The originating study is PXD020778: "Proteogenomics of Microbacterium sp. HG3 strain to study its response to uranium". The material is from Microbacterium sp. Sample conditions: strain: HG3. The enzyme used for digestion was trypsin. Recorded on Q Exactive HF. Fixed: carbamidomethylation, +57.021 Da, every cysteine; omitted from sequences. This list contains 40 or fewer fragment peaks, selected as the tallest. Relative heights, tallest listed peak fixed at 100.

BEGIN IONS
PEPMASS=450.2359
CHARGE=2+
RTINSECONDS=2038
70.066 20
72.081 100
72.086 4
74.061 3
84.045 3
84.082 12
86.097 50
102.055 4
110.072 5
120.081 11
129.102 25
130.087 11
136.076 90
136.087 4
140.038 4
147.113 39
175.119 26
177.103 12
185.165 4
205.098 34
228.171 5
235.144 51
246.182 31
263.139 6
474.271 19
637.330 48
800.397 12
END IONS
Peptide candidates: {"VYYGLER": 0.99}
Modified residues: none; Precursor mass error: +2.6 ppm; Cleavages seen: 4 of 6; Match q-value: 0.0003; Precursor neutral mass: 898.457 Da
Matched peaks: 72.081 immonium V, 84.045 immonium E-H2O, 86.097 immonium L/I, 102.055 immonium E, 136.076 immonium Y, 175.119 y1, 235.144 a2, 263.139 b2, 474.271 y4, 637.330 y5, 800.397 y6